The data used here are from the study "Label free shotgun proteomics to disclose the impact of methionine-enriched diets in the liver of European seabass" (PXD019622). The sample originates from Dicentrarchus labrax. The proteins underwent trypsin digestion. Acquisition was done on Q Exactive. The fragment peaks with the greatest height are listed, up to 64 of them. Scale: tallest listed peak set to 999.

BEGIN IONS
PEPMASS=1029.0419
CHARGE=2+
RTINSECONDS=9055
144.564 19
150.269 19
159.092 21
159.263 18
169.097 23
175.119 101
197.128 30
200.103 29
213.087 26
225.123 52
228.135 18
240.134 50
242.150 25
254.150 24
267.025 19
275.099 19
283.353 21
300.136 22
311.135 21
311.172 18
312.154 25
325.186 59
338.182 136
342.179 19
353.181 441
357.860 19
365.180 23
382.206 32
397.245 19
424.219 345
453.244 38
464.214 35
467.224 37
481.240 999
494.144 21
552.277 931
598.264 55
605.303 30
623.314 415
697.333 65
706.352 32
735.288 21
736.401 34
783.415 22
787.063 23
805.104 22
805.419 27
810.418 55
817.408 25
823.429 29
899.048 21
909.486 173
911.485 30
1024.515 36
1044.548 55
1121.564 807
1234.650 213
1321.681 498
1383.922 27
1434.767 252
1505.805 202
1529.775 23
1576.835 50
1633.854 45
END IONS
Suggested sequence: [Gln->pyro-Glu]-QLQAGAALSLPDVLVMEYR (confidence 99%)
Modified residues: cyclisation to pyroglutamate on the N-terminus; Elemental formula: C92H149N23O28S; Backbone bonds with an ion: 17 of 18; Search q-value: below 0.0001; Residues whose order the peaks leave open: Q1-L2
Marked peaks:
175.119	y1
197.128	a2
200.103	QA internal
213.087	PD internal
225.123	b2
242.150	LQ internal
312.154	PDV internal
325.186	a3
338.182	y2
353.181	b3
424.219	b4
453.244	a5
464.214	b5-NH3
467.224	y3
481.240	b5
552.277	b6
598.264	y4
605.303	b7-H2O
623.314	b7
697.333	y5
736.401	b8
805.419	b9-H2O
810.418	y6
823.429	b9
909.486	y7
1024.515	y8
1121.564	y9
1234.650	y10
1321.681	y11
1434.767	y12
1505.805	y13
1576.835	y14
1633.854	y15